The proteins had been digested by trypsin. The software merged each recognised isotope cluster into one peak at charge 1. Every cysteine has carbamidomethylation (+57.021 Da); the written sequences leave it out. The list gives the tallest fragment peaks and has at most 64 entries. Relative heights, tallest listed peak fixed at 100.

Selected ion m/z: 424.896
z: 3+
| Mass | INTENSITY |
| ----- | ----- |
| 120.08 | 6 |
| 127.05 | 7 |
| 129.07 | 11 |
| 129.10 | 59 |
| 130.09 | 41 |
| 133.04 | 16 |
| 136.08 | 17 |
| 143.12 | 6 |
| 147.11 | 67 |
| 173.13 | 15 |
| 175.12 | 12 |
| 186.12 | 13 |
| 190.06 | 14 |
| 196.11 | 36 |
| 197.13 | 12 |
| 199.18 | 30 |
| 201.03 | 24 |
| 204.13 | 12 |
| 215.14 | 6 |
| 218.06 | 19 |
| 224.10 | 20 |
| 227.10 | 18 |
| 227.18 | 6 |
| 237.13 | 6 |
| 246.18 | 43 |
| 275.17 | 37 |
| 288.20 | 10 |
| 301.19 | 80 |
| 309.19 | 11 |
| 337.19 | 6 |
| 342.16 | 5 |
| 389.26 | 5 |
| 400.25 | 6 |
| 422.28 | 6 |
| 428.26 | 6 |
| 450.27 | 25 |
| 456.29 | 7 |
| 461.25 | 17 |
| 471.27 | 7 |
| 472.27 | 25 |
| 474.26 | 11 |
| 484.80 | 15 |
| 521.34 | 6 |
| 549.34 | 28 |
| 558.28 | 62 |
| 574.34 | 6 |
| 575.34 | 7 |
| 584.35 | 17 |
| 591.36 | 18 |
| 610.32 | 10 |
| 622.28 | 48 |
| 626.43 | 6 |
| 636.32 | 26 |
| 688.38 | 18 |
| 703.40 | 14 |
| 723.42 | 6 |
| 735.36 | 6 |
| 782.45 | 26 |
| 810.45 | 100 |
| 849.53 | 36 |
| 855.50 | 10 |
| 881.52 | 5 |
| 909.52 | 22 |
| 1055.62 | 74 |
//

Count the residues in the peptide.
11 amino acid residues.

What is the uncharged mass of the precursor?
Take the m/z, subtract 1.00728, multiply what remains by 3, and you get 1271.666 Da.

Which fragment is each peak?
y1-H2O 129.10, y1-NH3 130.09, imm(C(cam)) 133.04, y1 147.11, a2 190.06, b2 218.06, y2 246.18, y7++ 428.26, int(SLNR) 471.27, y4 472.27, y8++ 484.80, y9 1055.62

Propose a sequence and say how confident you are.
GCSLNRLPEVK
Confidence: 0.99
Other candidates: none

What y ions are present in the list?
y1, y2, y4, y7, y8 and y9.

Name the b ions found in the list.
b2.